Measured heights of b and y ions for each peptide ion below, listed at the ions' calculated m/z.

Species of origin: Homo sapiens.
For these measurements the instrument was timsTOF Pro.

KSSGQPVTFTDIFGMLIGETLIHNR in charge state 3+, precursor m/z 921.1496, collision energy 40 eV
BEGIN PEAKS
1. [426.221, 36] y3
2. [526.796, 67] y9(2+)
3. [677.369, 100] y12(2+)
4. [684.367, 45] b7
5. [753.437, 39] y6
6. [939.501, 32] y8
7. [1033.531, 24] b10
8. [1052.585, 33] y9
9. [1055.530, 44] b20(2+)
10. [1148.558, 21] b11
END PEAKS

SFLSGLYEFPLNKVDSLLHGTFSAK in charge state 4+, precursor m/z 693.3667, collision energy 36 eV
BEGIN PEAKS
1. [235.108, 40] b2
2. [305.182, 100] y3
3. [348.192, 21] b3
4. [374.193, 52] y7(2+)
5. [435.224, 35] b4
6. [605.329, 25] b6
7. [610.320, 38] y6
8. [637.841, 5] y12(2+)
9. [747.378, 73] y7
10. [758.910, 40] y14(2+)
11. [815.452, 51] y15(2+)
12. [860.462, 21] y8
13. [863.978, 59] y16(2+)
14. [937.512, 68] y17(2+)
15. [973.547, 36] y9
16. [1002.033, 40] y18(2+)
17. [1060.579, 23] y10
18. [1083.565, 84] y19(2+)
19. [1175.605, 35] y11
20. [1274.674, 19] y12
END PEAKS

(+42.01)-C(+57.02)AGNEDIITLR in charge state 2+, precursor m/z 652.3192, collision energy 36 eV
BEGIN PEAKS
1. [389.251, 85] y3
2. [502.335, 98] y4
3. [615.419, 45] y5
4. [730.446, 45] y6
5. [859.488, 71] y7
6. [973.531, 88] y8
7. [1030.553, 86] y9
8. [1101.590, 100] y10
END PEAKS

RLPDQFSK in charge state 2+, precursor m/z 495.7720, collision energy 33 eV
BEGIN PEAKS
1. [482.272, 87] b4
2. [509.272, 96] y4
3. [610.331, 99] b5
4. [624.299, 100] y5
5. [757.399, 100] b6
6. [844.431, 77] b7
END PEAKS